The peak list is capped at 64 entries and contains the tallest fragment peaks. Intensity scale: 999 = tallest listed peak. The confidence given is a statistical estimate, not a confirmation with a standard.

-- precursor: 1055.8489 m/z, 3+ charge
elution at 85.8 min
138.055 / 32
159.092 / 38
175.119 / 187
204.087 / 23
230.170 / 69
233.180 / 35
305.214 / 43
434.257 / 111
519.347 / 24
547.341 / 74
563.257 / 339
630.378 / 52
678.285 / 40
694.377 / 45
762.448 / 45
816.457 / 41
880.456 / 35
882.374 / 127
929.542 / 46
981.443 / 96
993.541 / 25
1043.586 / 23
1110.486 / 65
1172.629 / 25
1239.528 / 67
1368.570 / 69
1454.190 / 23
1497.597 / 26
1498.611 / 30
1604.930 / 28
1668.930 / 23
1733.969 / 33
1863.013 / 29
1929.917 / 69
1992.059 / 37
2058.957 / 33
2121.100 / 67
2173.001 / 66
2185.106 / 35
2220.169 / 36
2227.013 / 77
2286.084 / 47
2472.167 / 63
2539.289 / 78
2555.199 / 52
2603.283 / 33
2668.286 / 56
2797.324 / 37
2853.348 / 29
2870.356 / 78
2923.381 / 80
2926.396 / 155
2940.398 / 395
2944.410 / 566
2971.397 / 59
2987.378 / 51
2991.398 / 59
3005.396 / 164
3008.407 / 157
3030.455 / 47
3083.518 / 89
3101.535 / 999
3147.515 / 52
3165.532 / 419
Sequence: (tmtpro)-ELM(ox)WLNEK(tmtpro)EEEEVGFDWSDR
Chance of being right: 99%
Error: -0.3 ppm
Bonds covered: 16 of 19
Organism: Rattus norvegicus
Order not shown by the fragments: G14-F15, W17-D19
Identified fragments: 175.119 y1, 563.257 y4, 678.285 y5, 882.374 y7, 981.443 y8, 1110.486 y9, 1239.528 y10, 1368.570 y11, 1929.917 y13, 2058.957 y14, 2173.001 y15, 2286.084 y16, 2472.167 y17, 434.257 b1, 547.341 b2, 694.377 b3, 880.456 b4, 993.541 b5, 1668.930 b8, 2185.106 b12, 2603.283 b16, 2991.398 b19, 2555.199 y18-64, 2668.286 y19-64, 630.378 b3-64, 816.457 b4-64, 929.542 b5-64, 1043.586 b6-64, 1172.629 b7-64, 1604.930 b8-64, 1733.969 b9-64, 1863.013 b10-64, 1992.059 b11-64, 2121.100 b12-64, 2220.169 b13-64, 2539.289 b16-64, 519.347 a2, 3165.532 precursor, 159.092 imm W, 305.214 intact tag

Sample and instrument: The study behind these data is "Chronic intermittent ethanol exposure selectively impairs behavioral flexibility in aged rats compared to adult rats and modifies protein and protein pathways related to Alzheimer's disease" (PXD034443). Species of origin: Rattus norvegicus. The proteins had been digested by trypsin. The instrument used was Q Exactive HF.